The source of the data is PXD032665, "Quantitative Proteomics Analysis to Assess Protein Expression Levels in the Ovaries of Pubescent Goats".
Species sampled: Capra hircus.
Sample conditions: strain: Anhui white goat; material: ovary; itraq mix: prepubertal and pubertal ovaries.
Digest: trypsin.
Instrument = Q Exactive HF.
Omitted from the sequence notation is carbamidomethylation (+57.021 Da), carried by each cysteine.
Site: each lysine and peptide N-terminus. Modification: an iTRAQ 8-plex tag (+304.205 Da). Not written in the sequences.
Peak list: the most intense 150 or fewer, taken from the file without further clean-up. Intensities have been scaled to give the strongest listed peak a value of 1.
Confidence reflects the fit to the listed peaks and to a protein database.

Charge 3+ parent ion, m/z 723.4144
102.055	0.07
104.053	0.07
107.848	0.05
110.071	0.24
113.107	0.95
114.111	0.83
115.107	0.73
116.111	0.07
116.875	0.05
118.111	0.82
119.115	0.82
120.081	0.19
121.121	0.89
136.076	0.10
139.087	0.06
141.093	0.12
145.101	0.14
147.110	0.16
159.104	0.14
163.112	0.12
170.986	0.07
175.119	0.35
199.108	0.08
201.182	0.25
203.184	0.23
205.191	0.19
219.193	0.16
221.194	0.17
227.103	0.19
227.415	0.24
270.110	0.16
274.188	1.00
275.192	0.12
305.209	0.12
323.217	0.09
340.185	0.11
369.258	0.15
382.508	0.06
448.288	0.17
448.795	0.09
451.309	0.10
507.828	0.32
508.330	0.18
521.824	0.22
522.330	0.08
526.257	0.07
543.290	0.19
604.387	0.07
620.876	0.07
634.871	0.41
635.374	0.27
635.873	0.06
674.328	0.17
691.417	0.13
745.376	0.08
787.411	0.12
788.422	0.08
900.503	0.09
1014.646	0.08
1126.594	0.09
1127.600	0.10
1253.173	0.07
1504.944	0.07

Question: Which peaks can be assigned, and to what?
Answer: imm. E 102.055; imm. M 104.053; reporter ion 113.107; reporter ion 114.111; reporter ion 115.107; reporter ion 116.111; reporter ion 118.111; reporter ion 119.115; reporter ion 121.121; y1+ 175.119; int. PE-CO 199.108; int. PE 227.103; int. PGD 270.110; y2+ 274.188; y2+ isotope 275.192; int. PEI 340.185; b1++ 369.258; b3++ 448.288; b4++ 521.824; b4++ isotope 522.330; y5-NH3+ 526.257; y5+ 543.290; b6++ 634.871; b6++ isotope 635.374; b6++ 2nd isotope 635.873; y6+ 674.328; b7++ 691.417; y7+ 787.411; y8+ 900.503; y10+ 1126.594; y10+ isotope 1127.600

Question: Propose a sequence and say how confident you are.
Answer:
- KTGFPEIIMPGDVR	almost certain, 99%

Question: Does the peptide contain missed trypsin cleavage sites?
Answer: 1; cleavage was missed after K1.

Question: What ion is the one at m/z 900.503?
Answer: The identity of the m/z 900.503 peak is y8+: the last 8 residues (IIMPGDVR), charge 1+.